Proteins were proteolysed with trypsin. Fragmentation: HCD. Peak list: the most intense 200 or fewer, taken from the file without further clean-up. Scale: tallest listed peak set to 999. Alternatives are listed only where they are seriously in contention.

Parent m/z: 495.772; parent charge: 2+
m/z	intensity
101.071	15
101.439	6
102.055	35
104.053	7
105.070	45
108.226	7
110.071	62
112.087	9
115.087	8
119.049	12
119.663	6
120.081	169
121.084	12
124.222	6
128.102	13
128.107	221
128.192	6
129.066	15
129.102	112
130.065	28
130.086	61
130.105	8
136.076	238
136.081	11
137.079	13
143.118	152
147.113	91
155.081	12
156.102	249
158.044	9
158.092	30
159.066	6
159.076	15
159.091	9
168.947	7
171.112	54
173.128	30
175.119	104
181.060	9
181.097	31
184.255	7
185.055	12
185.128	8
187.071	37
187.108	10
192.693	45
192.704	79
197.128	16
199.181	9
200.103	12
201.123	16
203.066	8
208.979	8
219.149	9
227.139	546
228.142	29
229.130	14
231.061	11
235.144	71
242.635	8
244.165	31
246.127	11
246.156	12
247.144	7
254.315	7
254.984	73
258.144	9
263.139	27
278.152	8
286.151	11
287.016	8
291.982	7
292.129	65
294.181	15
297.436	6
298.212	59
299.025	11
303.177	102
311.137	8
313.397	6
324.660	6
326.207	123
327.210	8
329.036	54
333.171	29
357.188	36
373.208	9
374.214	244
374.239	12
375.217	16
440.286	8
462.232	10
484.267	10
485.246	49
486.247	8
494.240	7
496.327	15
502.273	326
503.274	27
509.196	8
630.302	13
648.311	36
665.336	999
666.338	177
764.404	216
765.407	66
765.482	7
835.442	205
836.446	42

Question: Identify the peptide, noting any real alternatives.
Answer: {"[Acetyl]-LAVYQAGAR": "confident"}

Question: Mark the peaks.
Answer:
m/z 665.336: y6
m/z 227.139: b2
m/z 502.273: y5
m/z 156.102: b1
m/z 374.214: y4
m/z 136.076: imm(Y)
m/z 128.107: a1
m/z 764.404: y7
m/z 835.442: y8
m/z 666.338: y6 isotope
m/z 143.118: AV-CO internal
m/z 326.207: b3
m/z 175.119: y1
m/z 303.177: y3
m/z 235.144: VY-CO internal
m/z 765.407: y7 isotope
m/z 292.129: YQ internal
m/z 298.212: a3
m/z 171.112: AV internal
m/z 485.246: y5-NH3
m/z 836.446: y8 isotope
m/z 648.311: y6-NH3
m/z 357.188: y4-NH3
m/z 158.092: y1-NH3
m/z 333.171: y6++
m/z 228.142: b2 isotope
m/z 263.139: VY internal
m/z 503.274: y5 isotope
m/z 375.217: y4 isotope
m/z 129.066: AG internal
m/z 101.071: imm(Q)
m/z 229.130: y2-NH3
m/z 137.079: imm(Y) isotope
m/z 246.156: y2
m/z 200.103: QA internal
m/z 286.151: y3-NH3
m/z 462.232: AVYQ internal
m/z 112.087: imm(R-NH3)
m/z 486.247: y5-NH3 isotope
m/z 327.210: b3 isotope
m/z 324.660: y6-NH3++

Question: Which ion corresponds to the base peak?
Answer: The annotation at m/z 665.336 is y6, which stands for the last 6 residues (YQAGAR), charge 1+.

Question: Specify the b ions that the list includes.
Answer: b1, b2 and b3.

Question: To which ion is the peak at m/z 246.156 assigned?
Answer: m/z 246.156, ion y2, the last 2 residues (AR), charge 1+.